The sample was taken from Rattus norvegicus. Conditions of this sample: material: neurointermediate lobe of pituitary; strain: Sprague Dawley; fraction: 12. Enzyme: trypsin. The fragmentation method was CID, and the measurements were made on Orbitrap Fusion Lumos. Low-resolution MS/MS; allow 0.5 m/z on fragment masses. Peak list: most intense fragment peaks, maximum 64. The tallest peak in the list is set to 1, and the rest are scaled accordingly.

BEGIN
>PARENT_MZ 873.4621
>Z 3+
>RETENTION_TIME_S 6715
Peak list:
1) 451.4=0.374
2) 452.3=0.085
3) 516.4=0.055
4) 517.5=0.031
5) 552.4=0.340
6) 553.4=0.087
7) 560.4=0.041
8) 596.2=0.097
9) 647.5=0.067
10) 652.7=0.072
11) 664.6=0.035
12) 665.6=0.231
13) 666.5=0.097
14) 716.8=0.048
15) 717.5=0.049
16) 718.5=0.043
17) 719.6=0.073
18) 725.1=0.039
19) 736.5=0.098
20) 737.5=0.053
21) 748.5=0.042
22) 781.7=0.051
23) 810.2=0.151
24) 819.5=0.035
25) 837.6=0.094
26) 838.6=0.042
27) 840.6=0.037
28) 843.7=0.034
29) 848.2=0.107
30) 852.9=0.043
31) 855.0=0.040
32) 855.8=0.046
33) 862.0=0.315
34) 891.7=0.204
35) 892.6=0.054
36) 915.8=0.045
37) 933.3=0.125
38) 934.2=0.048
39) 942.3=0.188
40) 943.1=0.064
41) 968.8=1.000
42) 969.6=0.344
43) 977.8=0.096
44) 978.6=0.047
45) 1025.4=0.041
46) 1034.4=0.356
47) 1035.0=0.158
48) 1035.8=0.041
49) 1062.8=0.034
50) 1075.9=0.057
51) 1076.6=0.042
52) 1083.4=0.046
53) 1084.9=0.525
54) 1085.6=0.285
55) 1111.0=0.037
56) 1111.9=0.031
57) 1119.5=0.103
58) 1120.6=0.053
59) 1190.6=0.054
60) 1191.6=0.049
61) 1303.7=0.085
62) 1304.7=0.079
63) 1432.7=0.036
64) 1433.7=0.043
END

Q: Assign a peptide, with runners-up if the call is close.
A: {"(+304.21)-DDLENEVALEEGYTALTK(+304.21)": "high, 99%"}

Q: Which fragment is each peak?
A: [(451.4, "y1"), (452.3, "y1 13C"), (552.4, "y2"), (553.4, "y2 13C"), (647.5, "y3-H2O"), (665.6, "y3"), (666.5, "y3 13C"), (719.6, "y4-NH3"), (736.5, "y4"), (737.5, "y4 13C"), (810.2, "b12++"), (819.5, "y5-H2O"), (837.6, "y5"), (838.6, "y5 13C"), (891.7, "b13++"), (942.3, "b14++"), (968.8, "b15-H2O++"), (977.8, "b15++"), (1034.4, "b16++"), (1084.9, "b17++"), (1119.5, "b7"), (1120.6, "b7 13C"), (1190.6, "b8"), (1191.6, "b8 13C"), (1303.7, "b9"), (1304.7, "b9 13C"), (1432.7, "b10")]